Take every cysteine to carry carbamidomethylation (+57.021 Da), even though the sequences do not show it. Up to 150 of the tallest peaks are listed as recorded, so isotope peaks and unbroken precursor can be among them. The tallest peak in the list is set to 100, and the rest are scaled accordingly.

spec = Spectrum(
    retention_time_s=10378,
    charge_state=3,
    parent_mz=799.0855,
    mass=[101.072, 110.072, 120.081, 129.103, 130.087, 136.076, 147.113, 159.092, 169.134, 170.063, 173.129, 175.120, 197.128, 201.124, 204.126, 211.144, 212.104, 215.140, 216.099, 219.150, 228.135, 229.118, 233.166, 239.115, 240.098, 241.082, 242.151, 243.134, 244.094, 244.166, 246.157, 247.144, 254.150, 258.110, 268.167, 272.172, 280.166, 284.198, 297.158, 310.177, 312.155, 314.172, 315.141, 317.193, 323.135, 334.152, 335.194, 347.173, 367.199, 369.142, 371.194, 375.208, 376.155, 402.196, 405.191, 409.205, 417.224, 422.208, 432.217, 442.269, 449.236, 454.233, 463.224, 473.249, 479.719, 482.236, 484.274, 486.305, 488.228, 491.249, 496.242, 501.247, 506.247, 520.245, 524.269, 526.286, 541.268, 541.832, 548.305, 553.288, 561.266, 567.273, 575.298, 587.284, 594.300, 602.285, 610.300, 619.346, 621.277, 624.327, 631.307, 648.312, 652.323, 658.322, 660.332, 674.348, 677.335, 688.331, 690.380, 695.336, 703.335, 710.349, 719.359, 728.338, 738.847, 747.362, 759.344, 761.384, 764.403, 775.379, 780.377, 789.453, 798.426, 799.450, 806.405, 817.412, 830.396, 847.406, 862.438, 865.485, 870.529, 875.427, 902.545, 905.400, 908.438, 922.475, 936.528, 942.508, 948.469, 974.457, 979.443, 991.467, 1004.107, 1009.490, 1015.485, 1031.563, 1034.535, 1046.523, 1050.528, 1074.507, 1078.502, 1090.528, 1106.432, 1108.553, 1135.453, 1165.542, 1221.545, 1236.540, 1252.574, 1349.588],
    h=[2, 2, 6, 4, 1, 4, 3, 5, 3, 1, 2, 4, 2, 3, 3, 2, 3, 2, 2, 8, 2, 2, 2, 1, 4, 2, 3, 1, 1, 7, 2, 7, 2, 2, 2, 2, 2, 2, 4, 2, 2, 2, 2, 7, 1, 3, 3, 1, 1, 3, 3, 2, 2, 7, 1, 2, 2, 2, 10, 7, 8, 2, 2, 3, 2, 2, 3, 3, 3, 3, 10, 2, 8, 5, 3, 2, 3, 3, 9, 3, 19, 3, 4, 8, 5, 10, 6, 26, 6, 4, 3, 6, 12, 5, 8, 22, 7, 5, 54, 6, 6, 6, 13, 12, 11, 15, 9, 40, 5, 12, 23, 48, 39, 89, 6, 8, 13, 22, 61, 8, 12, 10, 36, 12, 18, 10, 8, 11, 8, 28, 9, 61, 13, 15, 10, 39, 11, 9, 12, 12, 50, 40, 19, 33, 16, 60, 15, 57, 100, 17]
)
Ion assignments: 101.07 imm Q, 110.07 imm H, 129.10 y1-18, 130.09 y1-17, 147.11 y1, 159.09 imm W, 242.15 internal VAA, 284.20 internal LVA, 310.18 y6^2+, 315.14 b2, 335.19 y3, 371.19 internal QEL, 432.22 y4-17, 449.24 y4, 496.24 b8-18^2+, 548.31 y5, 610.30 b10-17^2+, 619.35 y6, 624.33 a5, 652.32 b5, 690.38 y7, 738.85 b12-17^2+, 747.36 b12^2+, 780.38 b6, 789.45 y8, 902.55 y9, 908.44 b7, 991.47 b8-18, 1009.49 b8, 1031.56 y10, 1108.55 b9
Putative IDs:
- WQSLHQQTVQQELVAAVNSTK [99%]
Modifications: none
Theoretical neutral mass: 2394.2292 Da
Bonds covered: 15 of 20
From protein: Putative Myb-like DNA-binding domain protein (BN1205_059725, A0A125YGJ1)
Measured neutral mass: 2394.235 Da
Apparently also in the isolation window: VSQWFAQPSLSSSETSLEDAAR (3+, m/z 799.39): 175.12 y1, 246.16 y2, 317.19 y3, 501.25 b4, 561.27 y5, 648.31 b5, 674.35 y6, 761.38 y7, 1078.50 y10, 1165.54 y11, 1252.57 y12

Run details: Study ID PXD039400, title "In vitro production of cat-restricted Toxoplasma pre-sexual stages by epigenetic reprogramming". Species in the dataset: Homo sapiens and Toxoplasma gondii RH. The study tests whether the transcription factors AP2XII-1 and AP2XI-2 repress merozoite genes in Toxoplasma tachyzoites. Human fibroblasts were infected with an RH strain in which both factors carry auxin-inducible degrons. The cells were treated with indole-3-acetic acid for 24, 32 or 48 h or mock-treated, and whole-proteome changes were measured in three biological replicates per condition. Conditions of this sample: strain: RH AP2XII-1 mAID / AP2XI-2 mAID; material: infected human foreskin fibroblast cells; genotype: AP2XII-1 and AP2XI-2 conditional double knockdown (auxin-inducible degron); treatment: indole-3-acetic acid (AP2 depletion); time: 48 h; medium: DMEM with 10% fetal bovine serum. Proteolytic enzyme: trypsin. Data acquired on Q Exactive HF.